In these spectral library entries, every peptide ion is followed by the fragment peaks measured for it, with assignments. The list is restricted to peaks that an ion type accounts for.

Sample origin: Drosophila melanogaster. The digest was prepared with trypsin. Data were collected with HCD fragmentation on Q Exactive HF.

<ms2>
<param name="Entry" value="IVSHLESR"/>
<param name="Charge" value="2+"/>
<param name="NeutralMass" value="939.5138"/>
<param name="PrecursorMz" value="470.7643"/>
<mz>72.082 84.045 86.097 102.056 110.072 158.093 175.119 185.165 187.107 197.104 207.089 213.160 225.098 262.150 321.172 324.167 338.180 355.684 364.688 391.193 414.221 461.758 504.277 641.342 728.370 827.435</mz>
<intensity>22.1 7.2 100.0 1.9 13.8 2.0 9.4 70.0 2.1 2.6 1.5 21.9 20.9 25.3 32.7 2.0 3.4 2.7 41.3 14.8 17.2 1.7 36.3 13.6 45.9 5.9</intensity>
<ann>"V immonium" "E-H2O immonium" "L/I immonium" "E immonium" "H immonium" "y1-NH3" "y1" "a2" "int(VS)" "int(SH-CO)" "int(SH-H2O)" "b2" "int(SH)" "y2" "y5++" "int(VSH)" "int(SHL)" "y6-H2O++" "y6++" "y3" "y7++" "p-H2O++" "y4" "y5" "y6" "y7"</ann>
</ms2>
How sure: 0.99

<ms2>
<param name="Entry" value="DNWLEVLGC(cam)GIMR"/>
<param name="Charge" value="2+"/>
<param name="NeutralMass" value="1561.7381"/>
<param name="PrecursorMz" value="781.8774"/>
<mz>133.043 159.092 175.119 201.123 229.119 230.077 306.162 388.162 399.131 416.156 512.215 529.243 658.282 693.318 806.401 905.467 1034.511 1147.588</mz>
<intensity>4.9 100.0 20.6 6.1 7.1 35.3 4.8 6.1 5.7 37.4 6.1 7.2 8.6 79.4 59.2 47.2 91.6 43.7</intensity>
<ann>"C(cam) immonium" "W immonium" "y1" "int(EV-CO)" "int(EV)" "b2" "y2" "a3" "b3-NH3" "b3" "b4-NH3" "b4" "b5" "y6" "y7" "y8" "y9" "y10"</ann>
</ms2>
How sure: 0.99